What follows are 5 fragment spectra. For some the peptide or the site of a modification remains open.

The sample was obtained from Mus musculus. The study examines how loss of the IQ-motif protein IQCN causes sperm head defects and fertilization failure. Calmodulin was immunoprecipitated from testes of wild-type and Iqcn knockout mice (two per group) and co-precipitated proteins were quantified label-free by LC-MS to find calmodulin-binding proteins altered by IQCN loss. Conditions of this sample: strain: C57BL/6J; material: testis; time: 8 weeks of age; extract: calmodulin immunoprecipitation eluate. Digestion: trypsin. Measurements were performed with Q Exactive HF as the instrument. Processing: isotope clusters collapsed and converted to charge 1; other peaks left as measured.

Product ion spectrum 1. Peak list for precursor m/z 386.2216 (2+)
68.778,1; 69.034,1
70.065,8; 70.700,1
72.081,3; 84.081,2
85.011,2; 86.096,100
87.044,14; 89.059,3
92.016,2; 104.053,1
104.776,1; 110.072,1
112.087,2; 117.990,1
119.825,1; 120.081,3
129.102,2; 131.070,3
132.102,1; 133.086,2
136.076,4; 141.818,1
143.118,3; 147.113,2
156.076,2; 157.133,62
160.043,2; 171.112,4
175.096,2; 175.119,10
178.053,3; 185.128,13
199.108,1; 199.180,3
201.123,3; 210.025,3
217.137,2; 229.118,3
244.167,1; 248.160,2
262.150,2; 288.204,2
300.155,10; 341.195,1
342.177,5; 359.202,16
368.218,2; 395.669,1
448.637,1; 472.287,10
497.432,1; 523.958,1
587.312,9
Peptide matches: {"ALDLPSR": "probable, 90%"}
Chemical formula: C33H58N10O11
Calculated mass: 770.4287 Da
Error: -0.0 ppm
Protein's organism: Mus musculus
Precursor neutral mass: 770.429 Da
Stretches of unproven order: A1-L2
Peak identities: immonium L/I 86.096, a_2 157.133, y_3 359.202, b_2 185.128, y_1 175.119, y_4 472.287, b_3 300.155, y_5 587.312, immonium P 70.065, y_3-17 342.177, LD internal 229.118, LD-28 internal 201.123, y_2 262.150, immonium R-17 112.087, y_3-18 341.195

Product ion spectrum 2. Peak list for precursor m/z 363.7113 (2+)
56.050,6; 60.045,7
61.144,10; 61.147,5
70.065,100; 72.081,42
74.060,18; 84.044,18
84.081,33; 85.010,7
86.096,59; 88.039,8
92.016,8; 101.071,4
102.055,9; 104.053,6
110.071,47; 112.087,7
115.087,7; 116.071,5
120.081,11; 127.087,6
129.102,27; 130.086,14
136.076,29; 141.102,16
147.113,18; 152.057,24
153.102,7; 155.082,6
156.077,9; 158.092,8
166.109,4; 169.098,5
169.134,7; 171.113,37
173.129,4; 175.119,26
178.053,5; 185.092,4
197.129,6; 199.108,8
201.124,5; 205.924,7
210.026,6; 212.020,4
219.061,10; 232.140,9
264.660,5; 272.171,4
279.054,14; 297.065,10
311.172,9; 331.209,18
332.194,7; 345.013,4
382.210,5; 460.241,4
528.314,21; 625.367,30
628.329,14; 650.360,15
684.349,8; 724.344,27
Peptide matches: {"TPPVNAK": "probable, 85%"}
Chemical formula: C32H55N9O10
Calculated mass: 725.4072 Da
Error: +1.2 ppm
Precursor neutral mass: 725.408 Da
Stretches of unproven order: P3-V4, N5-A6
Peak identities: immonium P 70.065, immonium V 72.081, a_2 171.113, immonium K-17 84.081, y_6 625.367, y_1-18 129.102, y_5 528.314, a_1 74.060, y_1 147.113, y_1-17 130.086, PVN internal 311.172, b_2 199.108, y_3 332.194, y_5^2+ 264.660, y_2-17 201.124, PVNA internal 382.210

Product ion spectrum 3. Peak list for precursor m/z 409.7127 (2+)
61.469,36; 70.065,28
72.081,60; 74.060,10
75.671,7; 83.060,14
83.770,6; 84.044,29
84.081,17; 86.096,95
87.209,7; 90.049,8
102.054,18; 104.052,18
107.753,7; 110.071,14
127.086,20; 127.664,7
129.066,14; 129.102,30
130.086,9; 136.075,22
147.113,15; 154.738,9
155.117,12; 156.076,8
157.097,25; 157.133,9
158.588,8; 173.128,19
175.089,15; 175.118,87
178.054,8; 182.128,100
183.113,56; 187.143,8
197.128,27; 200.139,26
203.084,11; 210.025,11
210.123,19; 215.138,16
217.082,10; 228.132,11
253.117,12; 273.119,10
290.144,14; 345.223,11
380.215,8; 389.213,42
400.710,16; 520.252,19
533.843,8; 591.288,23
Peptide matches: {"QVAMVDR": "secure, 98%"}
Chemical formula: C33H59N11O11S
Calculated mass: 817.4116 Da
Error: -0.9 ppm
Protein's organism: Mus musculus
Precursor neutral mass: 817.411 Da
Stretches of unproven order: Q1-V2
Peak identities: y_1 175.118, immonium V 72.081, y_3 389.213, immonium Q-17 84.044, a_2 200.139, y_5 591.288, b_2-18 210.123, y_4 520.252, immonium M 104.052, precursor-18^2+ 400.710, y_2 290.144, b_2 228.132, y_2-17 273.119

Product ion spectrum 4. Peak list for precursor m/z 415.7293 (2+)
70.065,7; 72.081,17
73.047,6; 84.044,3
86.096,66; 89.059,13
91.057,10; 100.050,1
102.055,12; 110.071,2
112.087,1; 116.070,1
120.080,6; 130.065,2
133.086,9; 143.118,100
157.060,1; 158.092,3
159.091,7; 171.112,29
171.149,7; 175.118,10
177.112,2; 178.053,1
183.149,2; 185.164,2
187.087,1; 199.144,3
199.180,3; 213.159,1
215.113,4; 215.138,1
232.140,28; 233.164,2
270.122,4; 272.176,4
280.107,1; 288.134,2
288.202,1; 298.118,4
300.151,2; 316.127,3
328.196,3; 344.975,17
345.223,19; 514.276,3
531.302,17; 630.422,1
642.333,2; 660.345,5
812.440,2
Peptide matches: {"GLEWIGR": "favoured, 80%"}
Precursor neutral mass: 829.444 Da
Peak identities: a_2 143.118, immonium L/I 86.096, b_2 171.112, y_2 232.140, y_3 345.223, y_4 531.302, immonium E 102.055, y_1 175.118, immonium W 159.091, y_5 660.345, y_2-17 215.113, EW-18 internal 298.118, y_4-17 514.276, y_1-17 158.092, y_3-17 328.196, immonium E-18 84.044, EW internal 316.127, EW-28 internal 288.134, b_3 300.151, y_5-18 642.333, immonium R-17 112.087

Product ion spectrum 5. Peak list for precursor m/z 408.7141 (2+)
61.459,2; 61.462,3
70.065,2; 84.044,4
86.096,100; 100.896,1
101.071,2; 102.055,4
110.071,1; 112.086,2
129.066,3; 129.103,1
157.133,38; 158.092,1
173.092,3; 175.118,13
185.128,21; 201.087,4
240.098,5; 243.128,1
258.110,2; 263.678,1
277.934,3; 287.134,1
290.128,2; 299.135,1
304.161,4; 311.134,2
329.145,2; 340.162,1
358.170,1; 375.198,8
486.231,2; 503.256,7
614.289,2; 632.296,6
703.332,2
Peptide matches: {"LAEQAER": "probable, 95%"}
Chemical formula: C33H57N11O13
Calculated mass: 815.4137 Da
Error: -0.1 ppm
Precursor neutral mass: 815.414 Da
Stretches of unproven order: none
Peak identities: immonium L/I 86.096, a_2 157.133, b_2 185.128, y_1 175.118, y_3 375.198, y_4 503.256, y_5 632.296, EQ-18 internal 240.098, immonium E 102.055, AE internal 201.087, y_2 304.161, immonium E-18 84.044, AE-28 internal 173.092, immonium Q 101.071, y_4-17 486.231, y_6 703.332, EQ internal 258.110, y_5-18 614.289, AEQ-18 internal 311.134, immonium R-17 112.086, AEQ internal 329.145, y_2-17 287.134, y_4-18^2+ 243.128, y_1-17 158.092, y_3-17 358.170